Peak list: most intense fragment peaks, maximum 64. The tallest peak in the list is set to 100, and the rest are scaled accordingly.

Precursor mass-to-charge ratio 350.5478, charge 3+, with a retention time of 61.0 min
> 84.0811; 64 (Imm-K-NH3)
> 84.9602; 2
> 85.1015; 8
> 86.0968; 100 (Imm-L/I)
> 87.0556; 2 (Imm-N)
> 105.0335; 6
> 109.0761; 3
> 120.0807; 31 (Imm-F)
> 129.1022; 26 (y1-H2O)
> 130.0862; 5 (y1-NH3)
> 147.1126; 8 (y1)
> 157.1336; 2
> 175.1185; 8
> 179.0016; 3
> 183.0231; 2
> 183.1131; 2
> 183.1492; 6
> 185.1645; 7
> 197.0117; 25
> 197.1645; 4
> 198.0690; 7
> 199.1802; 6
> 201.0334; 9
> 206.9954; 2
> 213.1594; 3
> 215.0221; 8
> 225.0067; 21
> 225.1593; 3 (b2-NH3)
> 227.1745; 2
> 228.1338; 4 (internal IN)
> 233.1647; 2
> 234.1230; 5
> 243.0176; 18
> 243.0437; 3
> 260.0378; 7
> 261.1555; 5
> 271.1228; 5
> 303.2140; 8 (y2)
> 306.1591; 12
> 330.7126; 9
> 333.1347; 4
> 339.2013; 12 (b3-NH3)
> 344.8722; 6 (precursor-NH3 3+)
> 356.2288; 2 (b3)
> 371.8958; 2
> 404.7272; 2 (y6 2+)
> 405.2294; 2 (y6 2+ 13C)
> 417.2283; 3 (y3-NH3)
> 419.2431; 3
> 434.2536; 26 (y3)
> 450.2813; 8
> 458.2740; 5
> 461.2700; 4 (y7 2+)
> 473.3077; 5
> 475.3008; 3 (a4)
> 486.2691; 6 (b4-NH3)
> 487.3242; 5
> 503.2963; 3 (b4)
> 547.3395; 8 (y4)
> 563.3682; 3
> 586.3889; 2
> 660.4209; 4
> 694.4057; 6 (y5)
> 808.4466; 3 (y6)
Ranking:
  KINFLMRK: 0.99
Formula: C48H84N14O10S
Monoisotopic mass: 1048.6216 Da
Mass error: +0.0 ppm
Share of listed intensity explained: 58%
Bonds covered: 7 of 7
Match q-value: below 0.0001
Order taken from the database: none

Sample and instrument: Organisms in this study: Homo sapiens and Mus musculus. The digest was prepared with trypsin. Instrument: Q Exactive.